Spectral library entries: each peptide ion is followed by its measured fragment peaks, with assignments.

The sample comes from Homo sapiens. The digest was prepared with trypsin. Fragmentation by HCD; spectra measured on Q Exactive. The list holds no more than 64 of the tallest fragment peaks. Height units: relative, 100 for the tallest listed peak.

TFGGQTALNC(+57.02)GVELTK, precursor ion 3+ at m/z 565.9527
288.203 = 100
221.129 = 80 <a2>
120.081 = 68 <imm. F>
129.102 = 43 <y1-H2O>
136.076 = 42
492.762 = 39
905.431 = 39
887.462 = 38
199.181 = 36
646.383 = 35 <y6>
248.161 = 33 <y2>
920.450 = 31 <y8>
283.140 = 30
147.113 = 29 <y1>
490.287 = 29 <y4>
806.406 = 28 <y7>
618.302 = 28
169.134 = 28
133.043 = 26 <imm. C(cam)>
702.380 = 25
185.129 = 25
201.124 = 25
143.118 = 22
589.286 = 20
217.134 = 19
175.119 = 19
249.124 = 19 <b2>
645.302 = 18 <b7-H2O>
227.175 = 18
531.272 = 17
200.140 = 17
574.261 = 17 <b6-H2O>
197.129 = 17
474.267 = 16
886.477 = 16
287.635 = 15
903.428 = 15 <y8-NH3>
492.268 = 15
361.246 = 14 <y3>
173.129 = 14
178.053 = 14
130.086 = 14 <y1-NH3>
182.081 = 14
245.129 = 14
804.385 = 14
228.134 = 13
132.077 = 13
155.081 = 12
157.134 = 11
1033.539 = 11 <y9>
243.110 = 11 <internal-GGQ>
269.112 = 11
159.092 = 11
592.277 = 10 <b6>
1016.509 = 10 <y9-NH3>
199.108 = 10
298.213 = 10
484.250 = 10
186.088 = 10
396.226 = 10
171.113 = 10
185.165 = 9
758.371 = 9
147.077 = 9
Confidence in the match: 0.99